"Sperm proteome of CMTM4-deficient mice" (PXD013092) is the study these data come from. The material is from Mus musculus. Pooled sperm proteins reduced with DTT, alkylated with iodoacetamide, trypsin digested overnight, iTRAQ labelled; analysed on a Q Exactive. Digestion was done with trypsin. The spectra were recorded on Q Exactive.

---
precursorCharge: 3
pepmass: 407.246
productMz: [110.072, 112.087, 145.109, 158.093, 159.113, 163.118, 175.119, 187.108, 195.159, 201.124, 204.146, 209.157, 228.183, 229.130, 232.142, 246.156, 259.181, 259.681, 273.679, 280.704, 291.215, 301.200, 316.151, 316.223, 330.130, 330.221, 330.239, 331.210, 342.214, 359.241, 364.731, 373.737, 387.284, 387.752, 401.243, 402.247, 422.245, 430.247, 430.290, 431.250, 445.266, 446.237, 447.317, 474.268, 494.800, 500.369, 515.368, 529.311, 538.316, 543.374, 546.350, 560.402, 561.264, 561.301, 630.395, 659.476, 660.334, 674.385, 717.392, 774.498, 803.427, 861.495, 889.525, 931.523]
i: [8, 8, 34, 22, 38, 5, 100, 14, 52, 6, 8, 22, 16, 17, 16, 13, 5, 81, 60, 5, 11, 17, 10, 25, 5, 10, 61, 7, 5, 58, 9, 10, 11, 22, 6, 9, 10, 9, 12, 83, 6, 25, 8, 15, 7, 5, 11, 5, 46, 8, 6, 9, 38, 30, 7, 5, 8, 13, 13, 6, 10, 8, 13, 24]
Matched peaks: 175.12 (y1), 447.32 (y2), 560.40 (y3), 280.70 (y3++), 659.48 (y4), 330.24 (y4++), 774.50 (y5), 387.75 (y5++), 889.53 (y6), 445.27 (y6++), 494.80 (y7++), 232.14 (b1), 331.21 (b2), 446.24 (b3), 561.26 (b4), 660.33 (b5), 158.09 (y1-NH3), 430.29 (y2-NH3), 543.37 (y3-NH3), 204.15 (a1), 401.24 (parent-H2O+++), 330.13 (internal VDD), 112.09 (R-NH3 immonium), 145.11 (cleaved tag)
Sequence: [iTRAQ4plex]-SVDDVIK[iTRAQ4plex]R
ID confidence: secure
Mods: an iTRAQ 4-plex tag on the N-terminus and an iTRAQ 4-plex tag on K7; Chemical formula: C47[13C]6H94N14[15N]2O16; Share of listed intensity explained: 35%; Cleavages seen: 7 of 7; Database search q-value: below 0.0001; From protein: Aldehyde dehydrogenase 1A1 (Aldh1a1, P24549); Position in protein: 413-420; Residues the ladder does not order: none